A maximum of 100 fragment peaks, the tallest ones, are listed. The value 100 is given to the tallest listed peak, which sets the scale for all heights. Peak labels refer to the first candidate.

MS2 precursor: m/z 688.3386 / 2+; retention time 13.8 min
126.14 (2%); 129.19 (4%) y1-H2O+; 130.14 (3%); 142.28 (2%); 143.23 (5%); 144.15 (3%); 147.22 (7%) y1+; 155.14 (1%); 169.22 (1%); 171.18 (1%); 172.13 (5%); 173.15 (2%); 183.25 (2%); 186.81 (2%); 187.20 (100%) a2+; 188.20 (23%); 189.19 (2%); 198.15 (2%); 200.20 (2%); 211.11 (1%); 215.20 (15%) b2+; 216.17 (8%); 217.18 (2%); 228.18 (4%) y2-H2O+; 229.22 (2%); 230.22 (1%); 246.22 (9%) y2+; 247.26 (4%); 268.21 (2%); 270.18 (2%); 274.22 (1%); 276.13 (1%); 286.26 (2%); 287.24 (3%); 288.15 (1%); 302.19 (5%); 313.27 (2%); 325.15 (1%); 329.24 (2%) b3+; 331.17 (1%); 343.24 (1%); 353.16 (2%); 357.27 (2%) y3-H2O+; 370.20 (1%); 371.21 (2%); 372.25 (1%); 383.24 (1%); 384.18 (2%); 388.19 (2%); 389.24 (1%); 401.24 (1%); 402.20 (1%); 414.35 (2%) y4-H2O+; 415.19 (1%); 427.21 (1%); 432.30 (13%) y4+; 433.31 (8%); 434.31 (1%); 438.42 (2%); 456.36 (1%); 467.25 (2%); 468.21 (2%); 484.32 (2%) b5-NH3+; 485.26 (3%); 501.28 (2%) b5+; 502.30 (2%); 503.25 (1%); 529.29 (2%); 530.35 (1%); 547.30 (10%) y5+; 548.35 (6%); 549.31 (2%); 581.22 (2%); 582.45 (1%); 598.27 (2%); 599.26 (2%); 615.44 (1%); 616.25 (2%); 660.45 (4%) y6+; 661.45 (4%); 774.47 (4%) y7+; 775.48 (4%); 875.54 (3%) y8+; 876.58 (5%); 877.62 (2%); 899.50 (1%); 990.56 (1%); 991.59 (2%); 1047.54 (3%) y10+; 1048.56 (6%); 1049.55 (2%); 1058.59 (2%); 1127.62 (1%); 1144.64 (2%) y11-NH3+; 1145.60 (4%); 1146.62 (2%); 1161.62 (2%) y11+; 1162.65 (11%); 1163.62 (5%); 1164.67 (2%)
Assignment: TLNGDTNIDGEVK (99%)
Modifications: none
Formula: C56H94N16O24
Error: -0.0 ppm
Share of listed intensity explained: 47%
Backbone bonds with an ion: 9 of 12
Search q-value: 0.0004
Protein: Apolipophorins (LOC408961, A0A7M7SQ18)
Location: 3136-3148
Precursor neutral mass: 1374.663 Da
Termini: one end was not made by the enzyme

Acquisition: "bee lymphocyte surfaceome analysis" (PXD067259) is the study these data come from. The specimen is from Apis mellifera. Conditions of this sample: material: hemocytes; extract: cell-surface tryptic shaving peptides. Peptides were produced with trypsin as the protease. The instrument in this experiment was Orbitrap Exploris 240; ions were fragmented by HCD. Fragment tolerance: 0.5 m/z.